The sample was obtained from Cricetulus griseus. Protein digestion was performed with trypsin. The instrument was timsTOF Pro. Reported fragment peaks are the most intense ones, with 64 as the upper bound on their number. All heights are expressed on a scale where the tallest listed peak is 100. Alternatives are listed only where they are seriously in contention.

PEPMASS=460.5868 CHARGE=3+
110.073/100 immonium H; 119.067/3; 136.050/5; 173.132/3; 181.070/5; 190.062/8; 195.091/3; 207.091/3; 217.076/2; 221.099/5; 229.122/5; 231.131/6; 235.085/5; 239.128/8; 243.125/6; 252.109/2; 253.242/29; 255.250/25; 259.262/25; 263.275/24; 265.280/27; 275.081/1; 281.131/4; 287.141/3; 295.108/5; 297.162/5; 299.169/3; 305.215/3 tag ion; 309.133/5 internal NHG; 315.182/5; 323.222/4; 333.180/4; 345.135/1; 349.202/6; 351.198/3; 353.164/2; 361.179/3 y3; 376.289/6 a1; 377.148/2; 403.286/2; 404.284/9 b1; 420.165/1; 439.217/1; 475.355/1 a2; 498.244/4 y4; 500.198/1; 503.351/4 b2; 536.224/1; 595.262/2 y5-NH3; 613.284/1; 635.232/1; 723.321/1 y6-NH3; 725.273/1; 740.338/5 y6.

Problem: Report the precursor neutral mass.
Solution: It comes to 1378.739 Da, via (m/z − 1.00728) × 3.

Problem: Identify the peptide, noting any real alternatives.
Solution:
1. [+304.2071]-VVHQNHGER: very strong, 99%